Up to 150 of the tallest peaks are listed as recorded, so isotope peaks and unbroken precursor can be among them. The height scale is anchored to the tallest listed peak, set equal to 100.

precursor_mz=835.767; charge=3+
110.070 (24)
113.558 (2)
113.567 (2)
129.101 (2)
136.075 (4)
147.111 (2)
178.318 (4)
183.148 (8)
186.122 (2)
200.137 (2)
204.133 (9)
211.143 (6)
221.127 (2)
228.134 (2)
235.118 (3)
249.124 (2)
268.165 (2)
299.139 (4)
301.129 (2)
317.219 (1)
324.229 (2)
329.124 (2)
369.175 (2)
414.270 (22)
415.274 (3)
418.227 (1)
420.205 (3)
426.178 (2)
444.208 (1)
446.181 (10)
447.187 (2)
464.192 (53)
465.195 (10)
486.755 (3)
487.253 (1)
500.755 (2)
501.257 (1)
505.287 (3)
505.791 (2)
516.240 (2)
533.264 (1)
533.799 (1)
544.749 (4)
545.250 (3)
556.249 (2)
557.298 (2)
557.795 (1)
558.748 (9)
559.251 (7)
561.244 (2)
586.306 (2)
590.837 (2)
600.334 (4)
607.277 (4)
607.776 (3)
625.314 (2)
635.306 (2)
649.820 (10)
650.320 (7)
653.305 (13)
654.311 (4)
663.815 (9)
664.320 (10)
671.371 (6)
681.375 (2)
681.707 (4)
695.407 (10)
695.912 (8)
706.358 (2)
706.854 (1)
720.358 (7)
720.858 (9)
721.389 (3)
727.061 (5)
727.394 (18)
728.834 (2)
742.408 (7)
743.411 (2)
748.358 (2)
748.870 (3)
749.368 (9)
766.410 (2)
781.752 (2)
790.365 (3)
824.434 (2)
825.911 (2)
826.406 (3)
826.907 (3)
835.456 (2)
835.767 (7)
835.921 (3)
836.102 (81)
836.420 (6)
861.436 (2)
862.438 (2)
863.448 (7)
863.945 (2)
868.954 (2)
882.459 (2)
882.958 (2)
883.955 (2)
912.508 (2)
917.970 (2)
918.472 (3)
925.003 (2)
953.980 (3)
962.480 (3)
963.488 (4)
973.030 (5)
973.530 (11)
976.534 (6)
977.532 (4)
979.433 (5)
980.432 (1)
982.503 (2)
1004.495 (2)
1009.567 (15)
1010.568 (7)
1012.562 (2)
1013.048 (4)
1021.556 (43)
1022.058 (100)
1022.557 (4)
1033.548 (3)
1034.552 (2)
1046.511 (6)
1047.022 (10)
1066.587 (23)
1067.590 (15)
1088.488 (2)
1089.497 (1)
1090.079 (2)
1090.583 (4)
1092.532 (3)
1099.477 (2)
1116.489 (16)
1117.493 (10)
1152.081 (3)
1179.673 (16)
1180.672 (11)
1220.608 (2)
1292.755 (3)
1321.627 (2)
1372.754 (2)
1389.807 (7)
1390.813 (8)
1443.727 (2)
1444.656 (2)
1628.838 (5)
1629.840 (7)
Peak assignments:
147.111	y1 +K
204.133	y2 +G
317.219	y3 +I
414.270	y4 +P
600.334	y6 +GE
671.371	y7 +A
742.408	y8 +A
912.508	y10 +GL
1009.567	y11 +P
505.287	y11^2
1066.587	y12 +G
533.799	y12^2
1179.673	y13 +L
1292.755	y14 +I
1389.807	y15 +P
695.407	y15^2
973.030	y20^2
1021.556	y21^2 +P
681.375	y21^3
1090.079	y22^2 +H
727.061	y22^3
464.192	b3 +YYH
561.244	b4 +P
979.433	b8
1116.489	b9 +H
558.748	b9^2
607.277	b10^2 +P
663.815	b11^2 +I
720.358	b12^2 +L
748.870	b13^2 +G
825.911	b15^2 +PG
917.970	b17^2 +LA
1046.511	b20^2 +AGE
129.101	y1-H2O
186.122	y2-H2O
1013.048	y21-NH3^2
446.181	b3-H2O
299.139	a2
1088.488	a9
835.767	precursor^3
183.148	int PI-CO
211.143	int PI
235.118	int HP
268.165	int LGP
301.129	int YH
324.229	int PIL
369.175	int PPSS
556.249	int PSSFH
653.305	int PPSSFH
110.070	imm. H
136.075	imm. Y
415.274	y4+i
447.187	b3-H2O+i
465.195	b3+i
505.791	y11^2+i
559.251	b9^2+i
607.776	b10^2+i
654.311	int PPSSFH+i
664.320	b11^2+i
681.707	y21^3+i
695.912	y15^2+i
720.858	b12^2+i
743.411	y8+i
826.406	b15^2+i
826.907	b15^2+2i
918.472	b17^2+i
973.530	y20^2+i
980.432	b8+i
1010.568	y11+i
1022.058	y21^2+i
1022.557	y21^2+2i
1047.022	b20^2+i
1067.590	y12+i
1089.497	a9+i
1090.583	y22^2+i
1117.493	b9+i
1180.672	y13+i
1390.813	y15+i
Proposed sequence: YYHPPSSFHPILGPGLAAGEPIGK (confidence 0.99)
Modifications: none
Calculated monoisotopic mass: 2504.2852 Da
Matched intensity: 69%
Taxon: Rhodotorula toruloides

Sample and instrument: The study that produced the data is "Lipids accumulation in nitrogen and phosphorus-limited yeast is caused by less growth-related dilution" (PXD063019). Species listed for the study: Yarrowia lipolytica and Rhodotorula toruloides. Sample conditions: strain: IFO0880; material: cells; method: label-free data-dependent acquisition, Orbitrap Fusion Lumos. Peptides were produced with trypsin as the protease. Fragmented by HCD.